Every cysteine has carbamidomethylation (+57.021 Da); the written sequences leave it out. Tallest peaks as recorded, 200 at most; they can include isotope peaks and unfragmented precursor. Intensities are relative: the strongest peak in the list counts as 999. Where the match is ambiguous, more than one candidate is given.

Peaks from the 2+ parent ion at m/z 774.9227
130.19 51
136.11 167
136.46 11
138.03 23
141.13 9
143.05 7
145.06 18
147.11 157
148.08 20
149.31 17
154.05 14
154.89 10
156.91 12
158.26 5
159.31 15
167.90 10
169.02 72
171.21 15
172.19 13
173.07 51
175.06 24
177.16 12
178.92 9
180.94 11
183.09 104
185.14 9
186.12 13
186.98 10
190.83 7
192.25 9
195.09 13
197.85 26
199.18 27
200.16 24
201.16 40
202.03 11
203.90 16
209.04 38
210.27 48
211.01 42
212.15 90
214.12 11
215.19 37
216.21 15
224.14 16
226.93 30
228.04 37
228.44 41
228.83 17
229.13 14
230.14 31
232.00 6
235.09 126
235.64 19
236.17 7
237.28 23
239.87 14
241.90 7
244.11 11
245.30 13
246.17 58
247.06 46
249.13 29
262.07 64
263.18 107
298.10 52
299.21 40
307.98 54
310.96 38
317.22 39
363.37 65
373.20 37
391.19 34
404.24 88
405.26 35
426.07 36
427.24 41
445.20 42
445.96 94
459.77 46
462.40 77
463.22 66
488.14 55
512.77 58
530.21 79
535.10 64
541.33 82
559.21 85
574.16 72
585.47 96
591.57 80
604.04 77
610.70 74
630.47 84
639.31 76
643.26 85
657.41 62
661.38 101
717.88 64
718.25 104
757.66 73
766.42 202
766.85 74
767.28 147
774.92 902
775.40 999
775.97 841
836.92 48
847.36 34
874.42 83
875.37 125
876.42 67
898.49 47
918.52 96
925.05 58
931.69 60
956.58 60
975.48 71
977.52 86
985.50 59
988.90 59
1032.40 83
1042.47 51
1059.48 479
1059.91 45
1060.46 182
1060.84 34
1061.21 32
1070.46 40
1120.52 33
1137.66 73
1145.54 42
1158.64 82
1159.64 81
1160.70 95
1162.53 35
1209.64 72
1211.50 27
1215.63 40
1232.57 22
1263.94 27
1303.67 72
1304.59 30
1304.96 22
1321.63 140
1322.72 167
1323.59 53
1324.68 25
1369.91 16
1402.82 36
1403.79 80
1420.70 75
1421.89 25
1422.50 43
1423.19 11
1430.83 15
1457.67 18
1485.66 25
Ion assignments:
1059.48: y11
136.11: immonium Y
147.11: y1
1321.63: y13
661.38: y13(2+)
404.24: y4
1032.40: b10
874.42: y9
1158.64: y12
462.40: a4
1420.70: y14
1303.67: b13
574.16: y6
975.48: b9
657.41: b6-H2O
985.50: y10-NH3
246.17: y2
1042.47: y11-NH3
210.27: b2-H2O
211.01: b2-NH3
1145.54: b11
1215.63: b12-NH3
317.22: y3
373.20: b3-H2O
391.19: b3
1421.89: y14 M+1
1232.57: b12
Ranking:
- KVYVGQGQDGISAVK	0.99
Modified residues: none; Elemental formula: C68H113N19O22; Theoretical neutral mass: 1547.8308 Da; Error: +0.1 ppm; Bonds covered: 11 of 14; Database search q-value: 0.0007; Measured neutral mass: 1547.831 Da; Residues whose order the peaks leave open: G5-Q6, G7-D9

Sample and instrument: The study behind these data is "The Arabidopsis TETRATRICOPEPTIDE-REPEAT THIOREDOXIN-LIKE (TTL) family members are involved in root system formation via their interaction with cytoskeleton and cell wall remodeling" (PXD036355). The sample comes from Arabidopsis thaliana. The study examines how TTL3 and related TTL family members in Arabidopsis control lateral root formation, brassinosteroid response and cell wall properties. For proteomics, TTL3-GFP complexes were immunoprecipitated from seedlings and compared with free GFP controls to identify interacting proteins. Recorded for this sample: material: seedlings (2-week-old); extract: anti-GFP immunoprecipitate. Digestion: trypsin. Spectrometer: Orbitrap Fusion. Fragments were measured at unit resolution, so match them within 0.5 m/z.